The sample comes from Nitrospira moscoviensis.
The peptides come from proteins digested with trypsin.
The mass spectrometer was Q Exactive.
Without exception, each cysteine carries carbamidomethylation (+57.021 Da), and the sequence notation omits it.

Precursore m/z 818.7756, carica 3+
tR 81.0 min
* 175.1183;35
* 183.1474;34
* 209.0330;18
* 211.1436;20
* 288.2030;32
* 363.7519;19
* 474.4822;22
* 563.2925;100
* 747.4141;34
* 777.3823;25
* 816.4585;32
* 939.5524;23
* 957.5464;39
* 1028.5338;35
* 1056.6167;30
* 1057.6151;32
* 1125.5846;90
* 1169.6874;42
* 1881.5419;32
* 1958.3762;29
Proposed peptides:
- LPQHGLTPIVICPPDGALSAELR 0.90
Modified residues: only the fixed ones; Molecular formula: C109H180N30O32S; Calculated mass: 2453.3101 Da; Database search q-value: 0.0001; From protein: Putative Glycosyl transferase group 1 (NITMOv2_3514, A0A0K2GG46); Taxon: Nitrospira moscoviensis; Precursor neutral mass: 2453.305 Da; Order taken from the database: L1-P2, Q3-T7, P8-I9, P14-D15, G16-E21
What each peak is:
175.1183: y1
183.1474: a2
211.1436: b2
288.2030: y2
563.2925: y11(2+)
747.4141: b7
816.4585: y8
957.5464: b9
1028.5338: y10
1056.6167: b10
1057.6151: b10 M+1
1125.5846: y11
1169.6874: b11